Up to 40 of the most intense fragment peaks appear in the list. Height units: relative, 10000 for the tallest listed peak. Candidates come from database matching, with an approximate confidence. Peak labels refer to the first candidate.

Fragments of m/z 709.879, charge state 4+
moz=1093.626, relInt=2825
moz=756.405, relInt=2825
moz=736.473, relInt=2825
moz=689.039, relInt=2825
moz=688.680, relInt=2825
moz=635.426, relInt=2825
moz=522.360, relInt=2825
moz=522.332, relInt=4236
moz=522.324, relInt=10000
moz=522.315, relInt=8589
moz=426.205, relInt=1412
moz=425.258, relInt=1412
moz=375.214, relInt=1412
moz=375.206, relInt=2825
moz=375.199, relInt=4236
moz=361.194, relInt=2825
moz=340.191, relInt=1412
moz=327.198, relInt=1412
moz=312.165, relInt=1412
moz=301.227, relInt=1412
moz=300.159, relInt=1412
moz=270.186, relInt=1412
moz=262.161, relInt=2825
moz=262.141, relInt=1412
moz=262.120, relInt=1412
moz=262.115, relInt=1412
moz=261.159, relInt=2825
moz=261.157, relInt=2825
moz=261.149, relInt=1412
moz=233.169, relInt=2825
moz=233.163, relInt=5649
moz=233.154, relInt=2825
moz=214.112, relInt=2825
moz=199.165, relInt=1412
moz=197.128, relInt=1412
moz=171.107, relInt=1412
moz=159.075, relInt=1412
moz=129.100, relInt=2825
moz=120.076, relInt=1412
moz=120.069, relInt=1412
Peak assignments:
ion	m/z
a_2	233.163
b_2	261.159
b_3	375.206
y_3	425.258
y_4	522.315
y_18 3+	688.680
b_7-NH3	756.405
Possible peptides: {"IFNVLGEPVDNM(+15.99)GNVKVEETLPIHR": "60%"}
Measured neutral mass: 2835.487 Da

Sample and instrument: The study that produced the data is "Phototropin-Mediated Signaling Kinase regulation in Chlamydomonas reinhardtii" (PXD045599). The material is from Chlamydomonas reinhardtii. The peptides come from proteins digested with trypsin. The experiment used TripleTOF 5600 as its mass spectrometer.